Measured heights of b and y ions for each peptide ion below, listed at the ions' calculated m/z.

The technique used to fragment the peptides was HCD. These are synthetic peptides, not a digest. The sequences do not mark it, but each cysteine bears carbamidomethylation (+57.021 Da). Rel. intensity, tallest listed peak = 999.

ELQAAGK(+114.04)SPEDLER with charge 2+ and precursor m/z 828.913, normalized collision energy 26
175.119, 140 "y1"
243.134, 70 "b2"
304.162, 100 "y2"
371.193, 240 "b3"
417.246, 150 "y3"
442.230, 230 "b4"
513.267, 210 "b5"
532.273, 80 "y4"
570.288, 220 "b6"
643.820, 130 "y11(2+)"
707.850, 250 "y12(2+)"
758.368, 659 "y6"
764.392, 90 "y13(2+)"
812.426, 260 "b7"
845.400, 819 "y7"
899.458, 170 "b8"
1087.538, 220 "y8"
1144.559, 999 "y9"
1215.596, 599 "y10"
1286.634, 430 "y11"
1414.692, 80 "y12"

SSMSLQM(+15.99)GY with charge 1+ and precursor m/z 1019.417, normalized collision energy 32
175.071, 223 "b2"
182.081, 131 "y1"
239.103, 736 "y2"
306.112, 368 "b3"
386.138, 999 "y3"
393.144, 749 "b4"
506.228, 250 "b5"
514.197, 342 "y4"
627.281, 66 "y5"
634.286, 131 "b6"
781.322, 66 "b7"

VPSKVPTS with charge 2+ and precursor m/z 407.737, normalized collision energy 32
106.050, 70 "y1"
197.128, 80 "b2"
207.098, 70 "y2"
304.150, 619 "y3"
358.203, 999 "y7(2+)"
403.219, 90 "y4"
412.255, 629 "b4"
511.324, 30 "b5"
531.314, 70 "y5"
618.346, 340 "y6"
715.398, 130 "y7"

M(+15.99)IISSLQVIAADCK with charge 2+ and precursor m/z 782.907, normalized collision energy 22
147.113, 30 "y1"
261.127, 699 "b2"
307.143, 180 "y2"
374.211, 889 "b3"
422.170, 200 "y3"
461.243, 160 "b4"
493.208, 270 "y4"
548.275, 70 "b5"
564.245, 509 "y5"
652.848, 120 "y12(2+)"
661.359, 100 "b6"
677.329, 360 "y6"
776.397, 250 "y7"
789.417, 110 "b7"
888.486, 220 "b8"
904.456, 360 "y8"
1001.570, 170 "b9"
1017.540, 220 "y9"
1072.607, 110 "b10"
1104.572, 290 "y10"
1143.644, 70 "b11"
1191.604, 999 "y11"
1258.671, 30 "b12"
1304.688, 649 "y12"

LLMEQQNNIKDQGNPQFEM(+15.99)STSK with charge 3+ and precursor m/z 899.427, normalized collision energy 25
147.113, 20 "y1"
227.175, 440 "b2"
234.145, 40 "y2"
335.193, 30 "y3"
358.216, 90 "b3"
422.225, 70 "y4"
487.218, 30 "y8(2+)"
487.258, 110 "b4"
535.745, 999 "y9(2+)"
569.260, 80 "y5"
592.766, 80 "y10(2+)"
615.317, 90 "b5"
621.277, 30 "y11(2+)"
664.337, 30 "b11(2+)"
685.306, 20 "y12(2+)"
698.303, 130 "y6"
728.367, 70 "b12(2+)"
742.820, 20 "y13(2+)"
743.376, 80 "b6"
756.877, 60 "b13(2+)"
806.867, 260 "y14(2+)"
813.899, 290 "b14(2+)"
845.371, 200 "y7"
857.419, 50 "b7"
863.409, 80 "y15(2+)"
920.431, 100 "y16(2+)"
926.455, 50 "b16(2+)"
971.461, 70 "b8"
973.430, 60 "y8"
977.452, 230 "y17(2+)"
999.989, 30 "b17(2+)"
1041.481, 200 "y18(2+)"
1064.510, 20 "b18(2+)"
1070.482, 889 "y9"
1084.546, 170 "b9"
1105.511, 270 "y19(2+)"
1138.028, 30 "b19(2+)"
1170.032, 300 "y20(2+)"
1184.525, 60 "y10"
1212.641, 20 "b10"
1235.552, 549 "y21(2+)"
1241.547, 120 "y11"
1292.094, 30 "y22(2+)"
1327.667, 20 "b11"
1369.605, 20 "y12"
1455.726, 10 "b12"
1484.632, 40 "y13"
1512.748, 20 "b13"
1626.790, 150 "b14"